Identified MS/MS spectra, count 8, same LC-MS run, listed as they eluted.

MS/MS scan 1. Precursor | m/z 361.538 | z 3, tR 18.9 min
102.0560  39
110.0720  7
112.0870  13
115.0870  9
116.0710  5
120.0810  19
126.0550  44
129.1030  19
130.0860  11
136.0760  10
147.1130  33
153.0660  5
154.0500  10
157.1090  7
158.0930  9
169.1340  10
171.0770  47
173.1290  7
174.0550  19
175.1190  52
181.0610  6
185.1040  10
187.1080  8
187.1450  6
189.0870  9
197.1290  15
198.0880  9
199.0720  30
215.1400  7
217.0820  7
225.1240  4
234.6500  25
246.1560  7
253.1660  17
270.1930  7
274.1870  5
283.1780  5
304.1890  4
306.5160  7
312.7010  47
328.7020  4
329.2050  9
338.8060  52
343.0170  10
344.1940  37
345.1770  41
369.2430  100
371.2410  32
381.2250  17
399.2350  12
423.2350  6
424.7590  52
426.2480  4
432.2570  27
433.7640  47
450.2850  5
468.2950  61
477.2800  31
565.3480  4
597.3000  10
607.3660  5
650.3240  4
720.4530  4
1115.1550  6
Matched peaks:
369.2430	y6^2+
468.2950	y4
424.7590	y7-H2O^2+
175.1190	y1
433.7640	y7^2+
312.7010	y5^2+
102.0560	a1
371.2410	y3
477.2800	y8^2+
199.0720	b2-H2O
234.6500	y4^2+
381.2250	ELR-H2O internal
197.1290	PV internal
112.0870	R-NH3 immonium
399.2350	ELR internal
169.1340	PV-CO internal
597.3000	b5-H2O
189.0870	a2
158.0930	y1-NH3
157.1090	y1-H2O
217.0820	b2
270.1930	LR internal
274.1870	y2
450.2850	y4-H2O
607.3660	y5-NH3
720.4530	y6-NH3
304.1890	y5-NH3^2+
Peptide call: ESELRPPVR 0.99

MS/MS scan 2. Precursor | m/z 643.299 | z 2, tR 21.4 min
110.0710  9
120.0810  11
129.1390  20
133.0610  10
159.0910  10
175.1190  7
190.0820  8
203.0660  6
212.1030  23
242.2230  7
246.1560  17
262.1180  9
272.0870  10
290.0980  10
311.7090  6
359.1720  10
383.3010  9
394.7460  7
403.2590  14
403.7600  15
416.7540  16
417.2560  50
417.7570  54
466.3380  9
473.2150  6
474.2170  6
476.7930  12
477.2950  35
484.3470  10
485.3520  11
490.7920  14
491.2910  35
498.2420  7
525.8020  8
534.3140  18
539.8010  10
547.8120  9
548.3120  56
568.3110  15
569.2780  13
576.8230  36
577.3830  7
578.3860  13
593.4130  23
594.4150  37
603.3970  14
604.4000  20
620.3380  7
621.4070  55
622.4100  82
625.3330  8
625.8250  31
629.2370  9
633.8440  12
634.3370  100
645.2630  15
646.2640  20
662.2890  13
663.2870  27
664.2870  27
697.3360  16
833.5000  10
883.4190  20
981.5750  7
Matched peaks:
883.4190	y7
246.1560	y2
697.3360	y6
569.2780	y5
290.0980	b3
159.0910	W immonium
272.0870	b3-H2O
110.0710	H immonium
498.2420	y4
175.1190	y1
203.0660	b2
Peptide call: SDSLWQAHDAR 0.90

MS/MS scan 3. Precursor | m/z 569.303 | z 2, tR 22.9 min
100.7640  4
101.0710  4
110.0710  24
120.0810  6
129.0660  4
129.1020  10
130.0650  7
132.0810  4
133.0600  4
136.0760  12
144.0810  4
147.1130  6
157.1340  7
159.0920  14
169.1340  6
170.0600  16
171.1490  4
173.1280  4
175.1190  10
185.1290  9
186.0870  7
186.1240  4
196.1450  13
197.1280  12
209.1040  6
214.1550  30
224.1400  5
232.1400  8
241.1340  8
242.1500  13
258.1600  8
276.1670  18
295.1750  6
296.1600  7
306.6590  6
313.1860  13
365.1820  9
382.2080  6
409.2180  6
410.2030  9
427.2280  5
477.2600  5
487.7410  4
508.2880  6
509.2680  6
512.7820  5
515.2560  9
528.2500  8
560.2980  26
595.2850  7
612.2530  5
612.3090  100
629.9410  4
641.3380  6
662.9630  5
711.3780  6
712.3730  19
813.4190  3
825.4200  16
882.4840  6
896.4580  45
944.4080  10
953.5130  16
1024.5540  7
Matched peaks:
612.3090	y6
896.4580	y9
214.1550	a2
560.2980	p-H2O^2+
825.4200	y8
242.1500	b2
313.1860	b3
197.1280	VP internal
175.1190	y1
515.2560	y5
410.2030	b4-NH3
232.1400	y2
186.0870	AN internal
296.1600	b3-NH3
595.2850	y6-NH3
509.2680	b5-NH3
409.2180	b4-H2O
711.3780	y7
306.6590	y6^2+
382.2080	ANVP internal
169.1340	VP-CO internal
508.2880	b5-H2O
295.1750	b3-H2O
224.1400	b2-H2O
427.2280	b4
101.0710	a1
Peptide call: QIANVPGPEGR 0.99
Likely co-fragmented peptide: IAAGIALHDTR, 2+, precursor 569.32. Ions: b2 185.1290, y2 276.1670, y4 528.2500, y5 641.3380, y6 712.3730, y8 882.4840, y9 953.5130, y10 1024.5540

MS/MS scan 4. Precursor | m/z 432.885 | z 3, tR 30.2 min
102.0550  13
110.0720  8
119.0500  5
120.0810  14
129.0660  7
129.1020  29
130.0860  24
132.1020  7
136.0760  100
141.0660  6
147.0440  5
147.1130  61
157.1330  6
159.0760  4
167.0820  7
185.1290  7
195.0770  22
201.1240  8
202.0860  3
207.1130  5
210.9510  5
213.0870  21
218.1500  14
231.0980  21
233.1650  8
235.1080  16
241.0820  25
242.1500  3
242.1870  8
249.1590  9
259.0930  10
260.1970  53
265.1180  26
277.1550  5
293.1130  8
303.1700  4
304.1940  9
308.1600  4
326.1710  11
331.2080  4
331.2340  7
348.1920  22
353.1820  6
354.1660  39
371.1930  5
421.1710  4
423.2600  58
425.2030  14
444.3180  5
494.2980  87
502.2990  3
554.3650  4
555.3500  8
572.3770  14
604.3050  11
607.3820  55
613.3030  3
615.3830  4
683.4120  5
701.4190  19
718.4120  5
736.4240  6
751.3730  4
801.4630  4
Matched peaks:
147.1130	y1
129.1020	y1-H2O
130.0860	y1-NH3
218.1500	y2
201.1240	y2-NH3
110.0720	H immonium
615.3830	y6
159.0760	a2
801.4630	y7
613.3030	y11^2+
502.2990	y5
Peptide call: ADGDHWILNGAK 0.90

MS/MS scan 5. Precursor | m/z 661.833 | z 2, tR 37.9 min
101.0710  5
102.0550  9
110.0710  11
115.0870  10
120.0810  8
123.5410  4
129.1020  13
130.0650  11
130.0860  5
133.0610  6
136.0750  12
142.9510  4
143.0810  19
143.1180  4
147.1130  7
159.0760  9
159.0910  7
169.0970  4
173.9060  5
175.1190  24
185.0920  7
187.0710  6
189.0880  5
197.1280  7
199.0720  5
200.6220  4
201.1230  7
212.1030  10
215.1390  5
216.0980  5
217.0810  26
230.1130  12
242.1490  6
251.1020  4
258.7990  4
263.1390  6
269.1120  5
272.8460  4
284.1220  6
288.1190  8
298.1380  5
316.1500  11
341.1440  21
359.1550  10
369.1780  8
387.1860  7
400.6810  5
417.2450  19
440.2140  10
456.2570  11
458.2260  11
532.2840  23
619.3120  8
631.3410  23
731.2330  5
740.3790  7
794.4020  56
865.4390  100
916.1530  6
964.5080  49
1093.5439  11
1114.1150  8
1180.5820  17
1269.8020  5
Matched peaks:
865.4390	y7
794.4020	y6
964.5080	y8
217.0810	SE internal
175.1190	y1
631.3410	y5
341.1440	b4-H2O
417.2450	y3
143.0810	b2
1180.5820	y10
136.0750	Y immonium
230.1130	b3
316.1500	SEV internal
1093.5439	y9
458.2260	b5
115.0870	a2
212.1030	b3-H2O
359.1550	b4
440.2140	b5-H2O
102.0550	E immonium
159.0760	AS internal
288.1190	ASE internal
387.1860	ASEV internal
263.1390	YV internal
199.0720	SE-H2O internal
189.0880	SE-CO internal
298.1380	SEV-H2O internal
Peptide call: AASEVAYVDLER 0.99

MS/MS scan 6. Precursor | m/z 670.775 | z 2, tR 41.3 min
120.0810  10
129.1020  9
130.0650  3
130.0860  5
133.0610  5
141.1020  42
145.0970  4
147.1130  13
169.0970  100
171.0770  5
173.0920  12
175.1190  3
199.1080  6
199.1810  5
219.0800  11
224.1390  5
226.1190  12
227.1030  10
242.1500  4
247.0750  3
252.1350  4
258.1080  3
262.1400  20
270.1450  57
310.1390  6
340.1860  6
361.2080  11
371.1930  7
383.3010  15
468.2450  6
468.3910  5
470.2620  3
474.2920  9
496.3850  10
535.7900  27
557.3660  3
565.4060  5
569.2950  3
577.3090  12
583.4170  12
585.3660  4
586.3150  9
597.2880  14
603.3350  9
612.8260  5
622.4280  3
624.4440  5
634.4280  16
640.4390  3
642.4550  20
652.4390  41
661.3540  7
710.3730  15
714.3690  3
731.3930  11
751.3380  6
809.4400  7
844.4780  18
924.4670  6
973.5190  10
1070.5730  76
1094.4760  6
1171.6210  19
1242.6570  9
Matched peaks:
219.0800	a2
120.0810	F immonium
751.3380	y6
1094.4760	y9
175.1190	y1
247.0750	b2
Peptide call: DMDDINDEFAR 0.90

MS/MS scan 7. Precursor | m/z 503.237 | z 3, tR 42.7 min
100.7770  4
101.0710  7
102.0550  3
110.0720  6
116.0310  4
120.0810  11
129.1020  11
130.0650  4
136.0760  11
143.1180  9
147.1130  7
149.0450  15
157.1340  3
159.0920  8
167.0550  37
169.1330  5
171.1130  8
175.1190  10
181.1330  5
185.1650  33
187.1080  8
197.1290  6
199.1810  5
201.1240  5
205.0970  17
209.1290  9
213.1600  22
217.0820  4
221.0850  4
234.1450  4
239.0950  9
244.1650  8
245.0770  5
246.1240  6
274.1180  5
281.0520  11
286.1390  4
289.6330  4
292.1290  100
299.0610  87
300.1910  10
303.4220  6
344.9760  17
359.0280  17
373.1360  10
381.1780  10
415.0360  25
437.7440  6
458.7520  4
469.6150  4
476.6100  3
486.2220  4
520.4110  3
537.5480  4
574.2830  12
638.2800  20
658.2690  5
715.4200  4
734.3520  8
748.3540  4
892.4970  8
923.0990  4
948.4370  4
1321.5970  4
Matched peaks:
638.2800	y6
574.2830	y6-CH4SO
129.1020	y1-H2O
373.1360	b3
381.1780	y3
101.0710	Q immonium
147.1130	y1
658.2690	b6
245.0770	b2
486.2220	b4
948.4370	y9-NH3
234.1450	y2
217.0820	a2
102.0550	E immonium
Peptide call: DEQIGDLVGEAM[Oxidation]SK 0.90

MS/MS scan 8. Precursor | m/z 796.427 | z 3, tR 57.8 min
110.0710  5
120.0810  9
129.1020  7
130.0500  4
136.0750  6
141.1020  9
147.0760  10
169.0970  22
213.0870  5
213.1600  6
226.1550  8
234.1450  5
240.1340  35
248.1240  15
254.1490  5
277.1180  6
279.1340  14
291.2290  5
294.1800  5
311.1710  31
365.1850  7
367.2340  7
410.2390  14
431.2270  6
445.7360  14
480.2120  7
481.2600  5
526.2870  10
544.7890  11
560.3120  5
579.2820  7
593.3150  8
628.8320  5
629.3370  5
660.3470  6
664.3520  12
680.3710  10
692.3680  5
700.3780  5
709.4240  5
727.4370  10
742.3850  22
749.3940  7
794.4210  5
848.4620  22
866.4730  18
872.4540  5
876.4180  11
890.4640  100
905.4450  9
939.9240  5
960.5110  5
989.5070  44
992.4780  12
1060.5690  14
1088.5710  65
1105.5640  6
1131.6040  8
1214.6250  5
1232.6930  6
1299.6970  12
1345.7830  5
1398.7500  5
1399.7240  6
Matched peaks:
890.4640	y8
1088.5710	b11
989.5070	b10
240.1340	PAA internal
311.1710	PAAA internal
169.0970	PA internal
848.4620	b18^2+
445.7360	y8^2+
410.2390	PAAAV internal
1060.5690	y10
1299.6970	y13
664.3520	b14^2+
544.7890	b11^2+
876.4180	b9
526.2870	PTLVD internal
141.1020	PA-CO internal
593.3150	b12^2+
1131.6040	y11
480.2120	y4
579.2820	y5
365.1850	y3
129.1020	y1-H2O
660.3470	b7
629.3370	b13^2+ iso1
110.0710	H immonium
234.1450	y2
1398.7500	b15
628.8320	b13^2+
872.4540	y8-H2O
692.3680	y6
Peptide call: AGPPTVHSEIVPAAAVPTLVDMSK 0.99
Likely co-fragmented peptide: VLFELSYPNEGVAR, 2+, precursor 797.42. Ions: b2 213.1600, y7 742.3850, y8 905.4450, y9 992.4780, y10 1105.5640

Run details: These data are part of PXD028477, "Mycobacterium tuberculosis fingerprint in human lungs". Species in the dataset: Homo sapiens and Mycobacterium tuberculosis H37Rv. Experimental condition: material: exhaled breath condensate; extract: total protein, trypsin digest. Enzyme: trypsin. The mass spectrometer was Q Exactive HF-X.